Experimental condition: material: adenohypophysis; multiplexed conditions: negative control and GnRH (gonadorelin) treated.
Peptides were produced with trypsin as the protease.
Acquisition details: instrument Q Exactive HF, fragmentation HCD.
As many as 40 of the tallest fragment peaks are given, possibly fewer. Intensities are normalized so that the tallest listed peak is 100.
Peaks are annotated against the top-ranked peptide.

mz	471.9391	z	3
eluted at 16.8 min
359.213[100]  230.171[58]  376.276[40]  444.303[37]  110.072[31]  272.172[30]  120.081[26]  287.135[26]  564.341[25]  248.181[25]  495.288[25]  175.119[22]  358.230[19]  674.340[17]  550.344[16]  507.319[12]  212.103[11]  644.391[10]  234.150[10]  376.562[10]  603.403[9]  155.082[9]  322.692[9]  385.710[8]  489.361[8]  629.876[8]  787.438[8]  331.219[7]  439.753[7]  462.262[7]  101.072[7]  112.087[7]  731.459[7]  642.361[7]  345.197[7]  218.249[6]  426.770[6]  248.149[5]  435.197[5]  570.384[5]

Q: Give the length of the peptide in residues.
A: Peptide length = 8 residues.

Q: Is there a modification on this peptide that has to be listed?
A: Yes. To be listed: a TMT 6/10/11-plex tag on the N-terminus and a TMT 6/10/11-plex tag on K5.

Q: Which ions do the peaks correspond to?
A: y3 at 287.135 | y4 at 644.391 | b1 at 358.230 | b2 at 495.288 | b2++ at 248.149 | b3 at 642.361 | b4++ at 385.710 | b5++ at 564.341 | imm. Q at 101.072 | imm. H at 110.072 | imm. F at 120.081 | cleaved tag at 230.171

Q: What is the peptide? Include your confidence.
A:
1. [TMT6plex]-QHFQK[TMT6plex]PGN	near certain, 98%

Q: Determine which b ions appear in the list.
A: b1, b2, b3, b4 and b5.

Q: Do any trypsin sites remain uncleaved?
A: No.